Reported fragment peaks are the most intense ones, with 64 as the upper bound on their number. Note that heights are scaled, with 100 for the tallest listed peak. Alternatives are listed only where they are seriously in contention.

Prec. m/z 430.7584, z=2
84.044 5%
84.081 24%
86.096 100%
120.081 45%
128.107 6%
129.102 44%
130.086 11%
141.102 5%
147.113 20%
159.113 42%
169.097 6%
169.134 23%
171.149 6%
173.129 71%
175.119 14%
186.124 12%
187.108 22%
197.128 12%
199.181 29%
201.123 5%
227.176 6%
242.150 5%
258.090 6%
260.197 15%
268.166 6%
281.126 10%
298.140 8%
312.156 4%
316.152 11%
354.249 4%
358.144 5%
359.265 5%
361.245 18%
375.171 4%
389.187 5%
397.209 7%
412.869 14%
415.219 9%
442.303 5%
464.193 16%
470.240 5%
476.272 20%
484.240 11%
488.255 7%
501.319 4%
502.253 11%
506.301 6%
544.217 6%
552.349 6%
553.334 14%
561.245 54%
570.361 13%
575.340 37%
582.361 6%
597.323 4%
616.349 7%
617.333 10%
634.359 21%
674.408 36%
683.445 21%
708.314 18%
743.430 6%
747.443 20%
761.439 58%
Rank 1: VSVVDTIK
Confidence in the match: 99%
Elemental formula: C38H69N9O13
Calculated mass: 859.5015 Da
Bond coverage: 7 of 7
Taxon: Pisum sativum
Order taken from the database: none
Marked peaks:
m/z 147.11: y1
m/z 260.20: y2
m/z 361.25: y3
m/z 476.27: y4
m/z 575.34: y5
m/z 674.41: y6
m/z 761.44: y7
m/z 187.11: b2
m/z 129.10: y1-H2O
m/z 130.09: y1-NH3
m/z 743.43: y7-H2O
m/z 169.10: b2-H2O
m/z 268.17: b3-H2O
m/z 159.11: a2
m/z 298.14: internal VDT-H2O
m/z 316.15: internal VDT
m/z 415.22: internal VVDT
m/z 84.08: Imm-K-NH3
m/z 86.10: Imm-L/I
Another precursor seems to contribute: SIGKPVFPC[+57.0215]ER [z=3] - y1 175.12, b2 201.12, y3 464.19, y4 561.25, b6 582.36, y5 708.31

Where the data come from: The sample analysed here came from Lathyrus oleraceus. The sample: material: chloroplast membrane fraction; extract: sucrose gradient membrane fraction, in-gel tryptic digest. Protease used: trypsin. Instrument = Orbitrap Eclipse.